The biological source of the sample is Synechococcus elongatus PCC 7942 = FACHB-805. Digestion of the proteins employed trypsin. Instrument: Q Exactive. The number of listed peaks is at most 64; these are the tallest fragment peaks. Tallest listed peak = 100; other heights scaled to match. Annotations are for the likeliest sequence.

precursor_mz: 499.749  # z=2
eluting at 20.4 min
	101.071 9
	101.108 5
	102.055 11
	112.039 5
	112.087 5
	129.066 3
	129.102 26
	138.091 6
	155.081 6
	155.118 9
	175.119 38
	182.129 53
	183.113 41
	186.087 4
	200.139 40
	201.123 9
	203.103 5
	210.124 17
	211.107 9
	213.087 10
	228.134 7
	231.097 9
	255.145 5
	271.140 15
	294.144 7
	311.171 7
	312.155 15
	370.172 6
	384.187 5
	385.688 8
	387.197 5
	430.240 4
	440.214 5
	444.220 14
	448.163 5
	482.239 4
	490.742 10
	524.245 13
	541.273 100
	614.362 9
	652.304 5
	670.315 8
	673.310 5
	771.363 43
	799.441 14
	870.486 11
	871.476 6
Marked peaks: 541.273 y5, 771.363 y7, 183.113 int. VT-H2O, 200.139 a2, 175.119 y1, 210.124 b2-H2O, 312.155 b3-NH3, 271.140 y5++, 444.220 y4, 524.245 y5-NH3, 102.055 Imm-E, 213.087 int. PD, 490.742 p-H2O++, 211.107 b2-NH3, 201.123 int. VT, 231.097 int. TE, 101.071 a1, 670.315 y6, 311.171 b3-H2O, 228.134 b2, 155.081 int. PG, 370.172 y3-NH3, 652.304 y6-H2O, 440.214 b4-H2O, 112.087 Imm-R-NH3, 203.103 int. TE-CO, 387.197 y3
Rank 1: QVTEPGPDR [99%]
Modifications: none | Chemical formula: C41H67N13O16 | Calculated monoisotopic mass: 997.4829 Da | Matched intensity: 71% | Bond coverage: 6 of 8 | From protein: Nitrate import ATP-binding protein NrtC (nrtC, P38045) | Location: 72-80